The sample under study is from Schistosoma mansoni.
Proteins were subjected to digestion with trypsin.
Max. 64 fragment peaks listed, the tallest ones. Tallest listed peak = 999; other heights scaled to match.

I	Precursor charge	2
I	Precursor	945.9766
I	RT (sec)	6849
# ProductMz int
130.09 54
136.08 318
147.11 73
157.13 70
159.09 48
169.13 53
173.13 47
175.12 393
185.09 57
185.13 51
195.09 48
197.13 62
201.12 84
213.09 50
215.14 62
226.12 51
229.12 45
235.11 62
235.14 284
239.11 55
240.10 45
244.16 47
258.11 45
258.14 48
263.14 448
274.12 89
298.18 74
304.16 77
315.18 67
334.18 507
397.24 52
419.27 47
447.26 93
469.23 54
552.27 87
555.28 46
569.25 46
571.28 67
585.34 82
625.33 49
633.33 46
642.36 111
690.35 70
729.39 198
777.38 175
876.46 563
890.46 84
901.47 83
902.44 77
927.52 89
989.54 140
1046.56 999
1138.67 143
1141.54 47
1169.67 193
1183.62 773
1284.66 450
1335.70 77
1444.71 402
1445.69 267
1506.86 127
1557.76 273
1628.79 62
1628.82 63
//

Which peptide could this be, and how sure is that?
VYAIC(+57.02)THGIFSGPALER
P(correct): 99%
Other possibilities: none

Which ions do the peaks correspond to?
| m/z | ion |
|---|---|
| 175.12 | y1 |
| 304.16 | y2 |
| 585.34 | y5 |
| 642.36 | y6 |
| 729.39 | y7 |
| 876.46 | y8 |
| 989.54 | y9 |
| 1046.56 | y10 |
| 1183.62 | y11 |
| 1284.66 | y12 |
| 1444.71 | y13 |
| 1628.82 | y15 |
| 263.14 | b2 |
| 334.18 | b3 |
| 447.26 | b4 |
| 625.33 | y6-NH3 |
| 235.14 | a2 |
| 419.27 | a4 |
| 157.13 | int. AI-CO |
| 185.13 | int. AI |
| 195.09 | int. HG |
| 226.12 | int. GPA |
| 235.11 | int. YA |
| 239.11 | int. TH |
| 274.12 | int. IC(+57.02) |
| 136.08 | immonium Y |